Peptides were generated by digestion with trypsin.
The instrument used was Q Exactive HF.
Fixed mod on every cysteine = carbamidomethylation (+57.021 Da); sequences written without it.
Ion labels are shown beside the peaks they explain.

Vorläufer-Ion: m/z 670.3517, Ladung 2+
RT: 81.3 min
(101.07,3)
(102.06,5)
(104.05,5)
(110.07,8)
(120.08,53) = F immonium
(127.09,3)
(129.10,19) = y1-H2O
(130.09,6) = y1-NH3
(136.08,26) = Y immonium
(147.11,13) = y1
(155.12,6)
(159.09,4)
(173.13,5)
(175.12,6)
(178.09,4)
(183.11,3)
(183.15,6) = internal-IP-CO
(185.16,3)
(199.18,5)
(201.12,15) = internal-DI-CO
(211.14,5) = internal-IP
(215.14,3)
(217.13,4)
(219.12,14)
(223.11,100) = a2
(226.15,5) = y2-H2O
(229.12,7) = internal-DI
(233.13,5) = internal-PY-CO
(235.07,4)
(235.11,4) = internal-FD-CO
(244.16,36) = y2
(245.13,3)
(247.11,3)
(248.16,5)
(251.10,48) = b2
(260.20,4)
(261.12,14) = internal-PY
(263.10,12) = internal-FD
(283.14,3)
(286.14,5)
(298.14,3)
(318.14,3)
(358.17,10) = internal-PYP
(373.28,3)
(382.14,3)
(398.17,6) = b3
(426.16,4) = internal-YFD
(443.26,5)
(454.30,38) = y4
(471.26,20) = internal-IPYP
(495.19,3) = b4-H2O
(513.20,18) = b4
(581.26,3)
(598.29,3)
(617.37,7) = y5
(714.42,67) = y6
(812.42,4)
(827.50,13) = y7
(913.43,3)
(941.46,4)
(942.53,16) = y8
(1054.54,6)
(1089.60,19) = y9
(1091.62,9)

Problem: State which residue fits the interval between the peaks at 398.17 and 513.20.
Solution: The gap is 115.03, which matches aspartate (D), residue mass 115.03.

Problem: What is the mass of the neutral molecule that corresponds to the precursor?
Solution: 1338.689 Da, which is the difference m/z − 1.00728 multiplied by 2.

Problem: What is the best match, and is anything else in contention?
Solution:
1. SYFDIPYPLPK	confident

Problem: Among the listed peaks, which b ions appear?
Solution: b2, b3 and b4.

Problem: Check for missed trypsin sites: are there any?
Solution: Missed cleavages: none.

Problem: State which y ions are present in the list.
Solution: y1, y2, y4, y5, y6, y7, y8 and y9.